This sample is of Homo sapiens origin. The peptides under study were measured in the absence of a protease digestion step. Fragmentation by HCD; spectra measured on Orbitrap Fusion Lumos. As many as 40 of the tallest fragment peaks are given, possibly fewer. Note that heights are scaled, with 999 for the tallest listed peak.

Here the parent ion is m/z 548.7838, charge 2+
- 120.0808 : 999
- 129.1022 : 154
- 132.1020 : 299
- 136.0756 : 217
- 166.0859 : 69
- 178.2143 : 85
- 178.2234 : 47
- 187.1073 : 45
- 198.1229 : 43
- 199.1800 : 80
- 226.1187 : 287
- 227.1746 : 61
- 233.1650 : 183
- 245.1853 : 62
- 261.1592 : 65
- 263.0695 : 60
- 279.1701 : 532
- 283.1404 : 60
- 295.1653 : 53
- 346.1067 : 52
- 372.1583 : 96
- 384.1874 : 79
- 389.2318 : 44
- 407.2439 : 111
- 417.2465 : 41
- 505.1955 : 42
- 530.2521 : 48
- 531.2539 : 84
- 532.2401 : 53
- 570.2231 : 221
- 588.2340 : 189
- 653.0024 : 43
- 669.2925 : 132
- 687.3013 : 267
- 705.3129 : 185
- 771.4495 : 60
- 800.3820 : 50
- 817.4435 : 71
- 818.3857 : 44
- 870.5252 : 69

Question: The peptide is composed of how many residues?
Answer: Peptide length = 9 residues.

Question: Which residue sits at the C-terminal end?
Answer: L/I (leucine or isoleucine).

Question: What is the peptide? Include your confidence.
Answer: ELM(ox)DTVIFI (confidence 0.99)

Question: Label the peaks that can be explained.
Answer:
ion	m/z
F immonium	120.08
y1	132.10
y2-H2O	261.16
internal M(ox)D	263.07
y2	279.17
b3-H2O	372.16
b4	505.20
b5-H2O	588.23
b6-H2O	687.30
b6	705.31
b7-H2O	800.38

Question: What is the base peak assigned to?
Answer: Ion: F immonium. m/z: 120.0808. Corresponds to the immonium ion of phenylalanine.

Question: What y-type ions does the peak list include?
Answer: y1 and y2.